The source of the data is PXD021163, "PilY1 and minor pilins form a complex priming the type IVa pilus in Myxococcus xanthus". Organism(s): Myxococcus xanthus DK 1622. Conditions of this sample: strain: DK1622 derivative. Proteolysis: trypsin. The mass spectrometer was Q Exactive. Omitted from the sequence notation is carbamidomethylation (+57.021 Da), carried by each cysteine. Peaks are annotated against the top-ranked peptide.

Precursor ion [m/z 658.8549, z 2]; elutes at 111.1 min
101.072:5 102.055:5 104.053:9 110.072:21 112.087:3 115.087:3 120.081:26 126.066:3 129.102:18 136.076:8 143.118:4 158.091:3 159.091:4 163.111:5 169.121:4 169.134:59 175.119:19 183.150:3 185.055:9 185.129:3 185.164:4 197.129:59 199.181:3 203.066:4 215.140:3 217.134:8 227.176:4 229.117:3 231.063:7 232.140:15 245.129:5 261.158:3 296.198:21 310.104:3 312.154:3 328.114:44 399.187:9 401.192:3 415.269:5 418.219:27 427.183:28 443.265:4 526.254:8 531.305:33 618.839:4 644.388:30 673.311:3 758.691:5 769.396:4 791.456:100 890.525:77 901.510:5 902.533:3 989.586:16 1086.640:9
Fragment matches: 175.119 = y1 | 232.140 = y2 | 418.219 = y3 | 531.305 = y4 | 644.388 = y5 | 791.456 = y6 | 890.525 = y7 | 989.586 = y8 | 1086.640 = y9 | 231.063 = b2 | 328.114 = b3 | 427.183 = b4 | 526.254 = b5 | 158.091 = y1-NH3 | 401.192 = y3-NH3 | 310.104 = b3-H2O | 203.066 = a2 | 399.187 = a4 | 169.134 = internal-PV-CO | 197.129 = internal-PV | 199.181 = internal-LL-CO | 227.176 = internal-LL | 261.158 = internal-FL | 296.198 = internal-PVV | 312.154 = internal-DPV | 443.265 = internal-PVVF | 112.087 = R-NH3 immonium | 120.081 = F immonium | 159.091 = W immonium
Top candidate: DDPVVFLLWGR 99%
Modified residues: none
Theoretical neutral mass: 1315.6925 Da
Mass error: +2.1 ppm
Organism: Myxococcus xanthus
Residues whose order the peaks leave open: none